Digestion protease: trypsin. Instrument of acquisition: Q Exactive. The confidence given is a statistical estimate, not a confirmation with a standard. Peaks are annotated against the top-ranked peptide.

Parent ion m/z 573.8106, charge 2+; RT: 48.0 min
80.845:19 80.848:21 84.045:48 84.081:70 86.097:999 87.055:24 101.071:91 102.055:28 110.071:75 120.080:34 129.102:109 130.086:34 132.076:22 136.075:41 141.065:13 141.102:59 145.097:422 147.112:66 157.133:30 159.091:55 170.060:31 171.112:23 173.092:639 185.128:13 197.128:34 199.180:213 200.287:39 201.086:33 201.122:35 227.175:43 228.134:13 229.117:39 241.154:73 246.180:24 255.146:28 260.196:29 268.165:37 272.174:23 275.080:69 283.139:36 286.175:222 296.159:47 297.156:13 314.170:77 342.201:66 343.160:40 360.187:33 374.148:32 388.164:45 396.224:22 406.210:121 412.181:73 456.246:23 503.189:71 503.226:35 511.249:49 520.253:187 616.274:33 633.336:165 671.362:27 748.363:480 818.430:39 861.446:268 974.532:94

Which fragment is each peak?
147.112 → y1 +K
246.180 → y2 +V
406.210 → y3 +C[+57.0215]
520.253 → y4 +N
633.336 → y5 +I
748.363 → y6 +D
861.446 → y7 +I
974.532 → y8 +L
173.092 → b2 +TA
286.175 → b3 +L
129.102 → y1-H2O
130.086 → y1-NH3
503.226 → y4-NH3
268.165 → b3-H2O
145.097 → a2
157.133 → internal AL-CO
185.128 → internal AL
199.180 → internal LI-CO
201.122 → internal ID-CO
227.175 → internal LI
228.134 → internal IN
229.117 → internal ID
275.080 → internal NC[+57.0215]
342.201 → internal LID
343.160 → internal DIN
374.148 → internal NC[+57.0215]V
388.164 → internal INC[+57.0215]
456.246 → internal IDIN
503.189 → internal DINC[+57.0215]
84.081 → K-NH3 immonium
86.097 → L/I immonium
87.055 → N immonium

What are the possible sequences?
TALIDINC[+57.0215]VK
Certainty: 99%
Could also be: none in contention